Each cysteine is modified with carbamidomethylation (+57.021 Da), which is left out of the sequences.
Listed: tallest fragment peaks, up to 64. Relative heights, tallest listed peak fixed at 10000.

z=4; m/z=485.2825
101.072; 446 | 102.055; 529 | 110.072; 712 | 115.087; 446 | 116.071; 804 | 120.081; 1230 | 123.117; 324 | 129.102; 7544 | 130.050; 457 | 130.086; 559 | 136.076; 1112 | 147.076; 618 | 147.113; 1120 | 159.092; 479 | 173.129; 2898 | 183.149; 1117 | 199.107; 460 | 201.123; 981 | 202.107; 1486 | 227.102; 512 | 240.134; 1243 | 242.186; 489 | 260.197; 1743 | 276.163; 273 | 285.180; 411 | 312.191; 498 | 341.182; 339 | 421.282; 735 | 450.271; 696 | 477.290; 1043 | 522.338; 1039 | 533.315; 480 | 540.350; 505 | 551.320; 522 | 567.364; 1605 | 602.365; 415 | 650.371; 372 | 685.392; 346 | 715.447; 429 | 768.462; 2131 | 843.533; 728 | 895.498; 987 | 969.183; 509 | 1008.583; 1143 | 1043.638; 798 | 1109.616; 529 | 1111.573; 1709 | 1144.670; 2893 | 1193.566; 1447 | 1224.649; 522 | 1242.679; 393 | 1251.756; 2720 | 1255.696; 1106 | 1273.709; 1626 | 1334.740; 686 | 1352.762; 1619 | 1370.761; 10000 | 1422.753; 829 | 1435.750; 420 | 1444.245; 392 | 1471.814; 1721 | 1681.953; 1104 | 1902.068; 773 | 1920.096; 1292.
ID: QKPITPETAEKLARDLK - confident, 99%
Modifications: none; Molecular formula: C85H148N24O27; Mass error: +3.3 ppm; Explained intensity: 55%; Cleavages seen: 11 of 16; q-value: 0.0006; Protein's organism: Mus musculus
Fragment assignments:
101.072; 446 "a1" | 102.055; 529 "imm. E" | 110.072; 712 "?" | 115.087; 446 "?" | 116.071; 804 "?" | 120.081; 1230 "b2-H2O(2+)" | 123.117; 324 "?" | 129.102; 7544 "y1-H2O" | 130.050; 457 "?" | 130.086; 559 "y1-NH3" | 136.076; 1112 "?" | 147.076; 618 "?" | 147.113; 1120 "y1" | 159.092; 479 "?" | 173.129; 2898 "?" | 183.149; 1117 "?" | 199.107; 460 "TP internal" | 201.123; 981 "?" | 202.107; 1486 "?" | 227.102; 512 "PE internal" | 240.134; 1243 "b2-NH3" | 242.186; 489 "y2-H2O" | 260.197; 1743 "y2" | 276.163; 273 "b5-NH3(2+)" | 285.180; 411 "?" | 312.191; 498 "PIT internal" | 341.182; 339 "?" | 421.282; 735 "?" | 450.271; 696 "b4-NH3" | 477.290; 1043 "?" | 522.338; 1039 "?" | 533.315; 480 "?" | 540.350; 505 "?" | 551.320; 522 "b5-NH3" | 567.364; 1605 "?" | 602.365; 415 "y5" | 650.371; 372 "?" | 685.392; 346 "?" | 715.447; 429 "y6" | 768.462; 2131 "?" | 843.533; 728 "y7" | 895.498; 987 "b8" | 969.183; 509 "?" | 1008.583; 1143 "?" | 1043.638; 798 "y9" | 1109.616; 529 "?" | 1111.573; 1709 "?" | 1144.670; 2893 "y10" | 1193.566; 1447 "?" | 1224.649; 522 "?" | 1242.679; 393 "?" | 1251.756; 2720 "?" | 1255.696; 1106 "y11-H2O" | 1273.709; 1626 "y11" | 1334.740; 686 "?" | 1352.762; 1619 "y12-H2O" | 1370.761; 10000 "y12" | 1422.753; 829 "?" | 1435.750; 420 "?" | 1444.245; 392 "?" | 1471.814; 1721 "y13" | 1681.953; 1104 "y15" | 1902.068; 773 "?" | 1920.096; 1292 "?".

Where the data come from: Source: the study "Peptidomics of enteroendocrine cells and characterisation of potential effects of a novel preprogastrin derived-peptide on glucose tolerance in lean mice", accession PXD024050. This sample is of Mus musculus origin. Proteins were cut into peptides with trypsin. Analysis was carried out on Q Exactive.